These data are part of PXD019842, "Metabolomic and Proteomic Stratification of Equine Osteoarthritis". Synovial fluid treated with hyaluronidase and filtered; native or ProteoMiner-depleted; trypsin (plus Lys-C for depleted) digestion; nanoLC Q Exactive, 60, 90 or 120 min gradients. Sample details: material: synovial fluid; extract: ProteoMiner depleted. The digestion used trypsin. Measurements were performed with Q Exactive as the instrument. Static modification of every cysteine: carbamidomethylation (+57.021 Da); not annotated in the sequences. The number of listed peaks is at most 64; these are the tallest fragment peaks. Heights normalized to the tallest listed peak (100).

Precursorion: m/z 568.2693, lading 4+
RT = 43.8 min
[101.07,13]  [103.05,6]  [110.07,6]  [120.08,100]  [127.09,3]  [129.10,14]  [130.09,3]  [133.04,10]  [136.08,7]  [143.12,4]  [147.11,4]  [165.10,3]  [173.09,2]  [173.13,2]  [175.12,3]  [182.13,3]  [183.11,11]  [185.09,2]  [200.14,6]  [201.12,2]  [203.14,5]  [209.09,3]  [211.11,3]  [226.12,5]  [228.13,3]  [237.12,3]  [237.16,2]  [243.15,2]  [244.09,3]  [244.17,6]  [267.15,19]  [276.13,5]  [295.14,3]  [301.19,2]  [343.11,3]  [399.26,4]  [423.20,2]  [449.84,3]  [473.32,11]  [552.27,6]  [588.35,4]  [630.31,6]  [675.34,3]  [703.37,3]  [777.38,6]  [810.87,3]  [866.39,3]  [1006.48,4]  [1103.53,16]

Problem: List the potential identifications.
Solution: FFQVQDCNKPSSEDDIRGK (confidence 99%)

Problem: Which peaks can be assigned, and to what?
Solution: imm. Q 101.07 | imm. F 120.08 | y1-H2O 129.10 | y1-NH3 130.09 | imm. C(cam) 133.04 | y1 147.11 | internal-PS 185.09 | internal-QV-CO 200.14 | internal-QV 228.13 | y4^2+ 237.16 | internal-NK 243.15 | internal-QD 244.09 | a2 267.15 | internal-FQ 276.13 | b2 295.14 | b3 423.20 | y4 473.32 | y10^2+ 552.27 | y5 588.35 | y6 703.37 | y14^2+ 810.87 | y15-NH3^2+ 866.39 | y9 1006.48 | y10 1103.53

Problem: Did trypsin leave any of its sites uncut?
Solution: The sequence shows 1: after R17.